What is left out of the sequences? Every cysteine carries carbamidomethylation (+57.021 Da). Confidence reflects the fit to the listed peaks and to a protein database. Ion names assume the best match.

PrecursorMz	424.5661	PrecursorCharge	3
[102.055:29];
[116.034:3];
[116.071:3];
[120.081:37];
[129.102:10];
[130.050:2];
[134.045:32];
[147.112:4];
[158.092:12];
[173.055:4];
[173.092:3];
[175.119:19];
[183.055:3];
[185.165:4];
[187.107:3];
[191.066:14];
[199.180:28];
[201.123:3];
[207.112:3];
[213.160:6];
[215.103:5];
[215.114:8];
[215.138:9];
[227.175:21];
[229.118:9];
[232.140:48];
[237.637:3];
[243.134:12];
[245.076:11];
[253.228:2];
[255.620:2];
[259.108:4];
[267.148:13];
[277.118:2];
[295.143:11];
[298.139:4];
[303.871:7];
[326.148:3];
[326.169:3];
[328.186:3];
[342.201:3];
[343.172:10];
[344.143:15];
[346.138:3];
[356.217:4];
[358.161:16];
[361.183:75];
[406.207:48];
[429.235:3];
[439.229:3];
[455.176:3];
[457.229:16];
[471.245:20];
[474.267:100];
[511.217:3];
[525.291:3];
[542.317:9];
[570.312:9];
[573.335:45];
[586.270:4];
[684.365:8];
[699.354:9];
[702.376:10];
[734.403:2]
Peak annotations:
* 175.119 = y_1
* 232.140 = y_2
* 361.183 = y_3
* 474.267 = y_4
* 237.637 = y_4++
* 573.335 = y_5
* 702.376 = y_6
* 227.175 = b_2
* 356.217 = b_3
* 471.245 = b_4
* 570.312 = b_5
* 699.354 = b_6
* 158.092 = y_1-NH3
* 215.114 = y_2-NH3
* 343.172 = y_3-H2O
* 684.365 = y_6-H2O
* 199.180 = a_2
* 542.317 = a_5
* 185.165 = internal VL-CO
* 187.107 = internal DV-CO
* 201.123 = internal VE-CO
* 213.160 = internal VL
* 215.103 = internal DV
* 215.138 = internal LE-CO
* 229.118 = internal VE
* 243.134 = internal LE
* 245.076 = internal ED
* 328.186 = internal VEV
* 342.201 = internal EVL
* 344.143 = internal EDV
* 358.161 = internal LED
* 457.229 = internal LEDV
* 102.055 = imm(E)
Match: LLEDVEVLEGR
Confidence: very strong, 99%
Modified residues: none | Elemental formula: C55H94N14O20 | Precursor mass error: -0.3 ppm | Share of listed intensity explained: 71% | Backbone bonds with an ion: 9 of 10 | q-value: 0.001 | From protein: Striated muscle preferentially expressed protein kinase (SPEG, Q15772)

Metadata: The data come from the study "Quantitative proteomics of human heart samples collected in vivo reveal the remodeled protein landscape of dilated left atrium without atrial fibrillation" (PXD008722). The sample material stems from Homo sapiens. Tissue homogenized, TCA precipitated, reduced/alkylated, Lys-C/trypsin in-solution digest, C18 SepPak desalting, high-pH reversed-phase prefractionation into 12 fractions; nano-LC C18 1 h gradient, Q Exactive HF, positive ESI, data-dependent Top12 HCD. Sample conditions: material: right atrium biopsy; clinical group: mitral valve regurgitation; fraction: 10. Digestion protease: trypsin. Note that fragmentation was by HCD.